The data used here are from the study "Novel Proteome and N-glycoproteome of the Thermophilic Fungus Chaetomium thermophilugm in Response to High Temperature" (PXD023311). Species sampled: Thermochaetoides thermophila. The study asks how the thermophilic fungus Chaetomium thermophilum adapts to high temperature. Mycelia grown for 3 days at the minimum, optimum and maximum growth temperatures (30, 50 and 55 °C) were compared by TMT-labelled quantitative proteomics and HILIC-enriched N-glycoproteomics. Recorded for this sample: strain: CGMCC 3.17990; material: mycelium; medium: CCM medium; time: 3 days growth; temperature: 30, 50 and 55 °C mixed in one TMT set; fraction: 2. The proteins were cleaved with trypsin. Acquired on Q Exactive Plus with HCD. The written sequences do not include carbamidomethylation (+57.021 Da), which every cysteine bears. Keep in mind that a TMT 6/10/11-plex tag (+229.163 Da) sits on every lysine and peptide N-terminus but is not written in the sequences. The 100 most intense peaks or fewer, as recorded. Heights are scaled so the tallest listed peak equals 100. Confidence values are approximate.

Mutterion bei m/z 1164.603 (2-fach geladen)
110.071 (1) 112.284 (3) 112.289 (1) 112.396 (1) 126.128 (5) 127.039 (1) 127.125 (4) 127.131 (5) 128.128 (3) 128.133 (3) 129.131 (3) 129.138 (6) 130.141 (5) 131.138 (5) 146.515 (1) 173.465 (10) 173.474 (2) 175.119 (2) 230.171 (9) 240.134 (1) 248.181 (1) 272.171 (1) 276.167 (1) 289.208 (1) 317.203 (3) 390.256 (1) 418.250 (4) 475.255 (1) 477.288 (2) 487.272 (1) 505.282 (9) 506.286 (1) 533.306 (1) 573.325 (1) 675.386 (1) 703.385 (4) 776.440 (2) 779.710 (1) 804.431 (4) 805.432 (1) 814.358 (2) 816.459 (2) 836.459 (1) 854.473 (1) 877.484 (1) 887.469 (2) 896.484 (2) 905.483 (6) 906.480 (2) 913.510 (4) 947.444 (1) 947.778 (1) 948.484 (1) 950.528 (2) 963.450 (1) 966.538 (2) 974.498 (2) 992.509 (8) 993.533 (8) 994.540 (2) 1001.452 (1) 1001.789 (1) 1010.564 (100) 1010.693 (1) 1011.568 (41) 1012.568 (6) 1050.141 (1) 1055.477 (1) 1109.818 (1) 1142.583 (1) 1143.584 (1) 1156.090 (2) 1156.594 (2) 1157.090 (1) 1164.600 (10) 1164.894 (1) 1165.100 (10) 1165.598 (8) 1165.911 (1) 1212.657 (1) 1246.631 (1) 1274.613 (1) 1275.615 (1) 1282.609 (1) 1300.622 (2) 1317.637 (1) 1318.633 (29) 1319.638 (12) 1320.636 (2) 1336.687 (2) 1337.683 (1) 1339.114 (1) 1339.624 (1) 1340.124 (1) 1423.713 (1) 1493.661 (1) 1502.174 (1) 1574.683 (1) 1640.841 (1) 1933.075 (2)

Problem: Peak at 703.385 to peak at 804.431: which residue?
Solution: The peaks are 101.046 apart, matching threonine (T) with residue mass 101.048.

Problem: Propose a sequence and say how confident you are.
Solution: STSPTTTSPNDPPPSVGSTLR (prob. 0.99)

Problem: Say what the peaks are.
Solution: 175.119 y1 | 533.306 y5 | 816.459 y8 | 913.510 y9 | 1010.564 y10 | 1336.687 y13 | 1423.713 y14 | 317.203 b1 | 418.250 b2 | 505.282 b3 | 703.385 b5 | 804.431 b6 | 905.483 b7 | 992.509 b8 | 1318.633 b11 | 896.484 y9-NH3 | 993.533 y10-NH3 | 487.272 b3-H2O | 887.469 b7-H2O | 974.498 b8-H2O | 1300.622 b11-H2O | 289.208 a1 | 390.256 a2 | 477.288 a3 | 675.386 a5 | 776.440 a6 | 877.484 a7 | 1156.090 precursor-NH3(2+) | 1164.600 precursor(2+) | 230.171 tag ion | 126.128 tag reporter | 127.125 tag reporter | 127.131 tag reporter | 128.128 tag reporter | 128.133 tag reporter | 129.131 tag reporter | 129.138 tag reporter | 130.141 tag reporter | 131.138 tag reporter | 506.286 b3 iso1 | 805.432 b6 iso1 | 906.480 b7 iso1 | 994.540 y10-NH3 iso1 | 1011.568 y10 iso1 | 1012.568 y10 iso2 | 1156.594 precursor-NH3(2+) iso1 | 1157.090 precursor-NH3(2+) iso2 | 1165.100 precursor(2+) iso1 | 1165.598 precursor(2+) iso2 | 1319.638 b11 iso1 | 1320.636 b11 iso2 | 1337.683 y13 iso1

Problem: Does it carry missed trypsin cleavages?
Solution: No site was missed.